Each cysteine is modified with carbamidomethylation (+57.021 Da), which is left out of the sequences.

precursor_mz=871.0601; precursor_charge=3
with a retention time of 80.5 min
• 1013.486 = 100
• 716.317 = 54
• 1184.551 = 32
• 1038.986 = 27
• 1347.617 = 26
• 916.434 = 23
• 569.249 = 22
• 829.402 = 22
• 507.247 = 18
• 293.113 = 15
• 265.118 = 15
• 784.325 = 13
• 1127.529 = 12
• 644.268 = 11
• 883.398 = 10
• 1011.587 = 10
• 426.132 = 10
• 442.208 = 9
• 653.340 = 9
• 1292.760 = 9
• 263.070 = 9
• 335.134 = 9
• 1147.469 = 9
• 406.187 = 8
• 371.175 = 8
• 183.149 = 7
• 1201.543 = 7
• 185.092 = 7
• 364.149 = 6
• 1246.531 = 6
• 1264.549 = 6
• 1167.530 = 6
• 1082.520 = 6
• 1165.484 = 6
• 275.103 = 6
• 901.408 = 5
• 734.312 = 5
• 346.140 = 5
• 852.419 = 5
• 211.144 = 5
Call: EYAPLCASDGTVYGNPSIFYCAR
Match confidence: almost certain
Competing matches: none
PTMs: only the fixed ones | Share of listed intensity explained: 79% | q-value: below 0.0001 | Measured neutral mass: 2610.158 Da
Fragment ions: {"int(PL-CO)": 183.149, "int(PS)": 185.092, "int(PL)": 211.144, "a2": 265.118, "b2-H2O": 275.103, "b2": 293.113, "int(YGN)": 335.134, "b3-H2O": 346.140, "b3": 364.149, "int(PLC)": 371.175, "y3": 406.187, "int(APLC)": 442.208, "y8++": 507.247, "y4": 569.249, "int(PLCASD)": 644.268, "y5": 716.317, "b6": 734.312, "y6": 829.402, "y7": 916.434, "y8": 1013.486, "y9": 1127.529, "b11-H2O": 1147.469, "b11": 1165.484, "y10-NH3": 1167.530, "y10": 1184.551, "b12-H2O": 1246.531, "b12": 1264.549, "y11": 1347.617}

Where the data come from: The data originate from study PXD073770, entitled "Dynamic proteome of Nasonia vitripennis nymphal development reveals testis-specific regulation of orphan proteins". The sample analysed here came from Nasonia vitripennis. The peptides come from proteins digested with trypsin. Instrument: Q Exactive HF.